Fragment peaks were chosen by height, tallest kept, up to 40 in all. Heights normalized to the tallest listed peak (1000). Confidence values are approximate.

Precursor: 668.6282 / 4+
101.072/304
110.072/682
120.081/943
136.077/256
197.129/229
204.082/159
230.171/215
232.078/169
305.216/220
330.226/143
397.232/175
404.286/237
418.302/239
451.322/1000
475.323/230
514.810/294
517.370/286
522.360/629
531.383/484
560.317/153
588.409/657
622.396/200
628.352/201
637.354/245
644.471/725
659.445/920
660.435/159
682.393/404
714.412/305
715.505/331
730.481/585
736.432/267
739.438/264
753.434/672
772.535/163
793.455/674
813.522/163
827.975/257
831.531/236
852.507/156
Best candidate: [TMTpro]-VIAAATQC[Carbamidomethyl]ALSTSQLVAC[Carbamidomethyl]AK[TMTpro] (confidence 99%)
Mods: a TMTpro tag on the N-terminus, carbamidomethylation on C8, carbamidomethylation on C18 and a TMTpro tag on K20
Elemental formula: C102[13C]14H201N27[15N]4O35S2
Theoretical neutral mass: 2670.4694 Da
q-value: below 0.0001
Protein's organism: Mus musculus
Measured neutral mass: 2670.484 Da
Peak assignments:
101.072: imm. Q
204.082: C[Carbamidomethyl]A-CO internal
232.078: C[Carbamidomethyl]A internal
305.216: cleaved tag
404.286: b1+
451.322: y1+
517.370: b2+
522.360: y2+
588.409: b3+
659.445: b4+
682.393: y3+
730.481: b5+
753.434: y4+
813.522: b6-H2O+
831.531: b6+
852.507: y5+

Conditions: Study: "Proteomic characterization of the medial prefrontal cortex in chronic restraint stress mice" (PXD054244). Sample species: Mus musculus. Sample conditions: material: medial prefrontal cortex. The proteins were cleaved with trypsin. Tandem mass spectra were obtained on Orbitrap Fusion Lumos.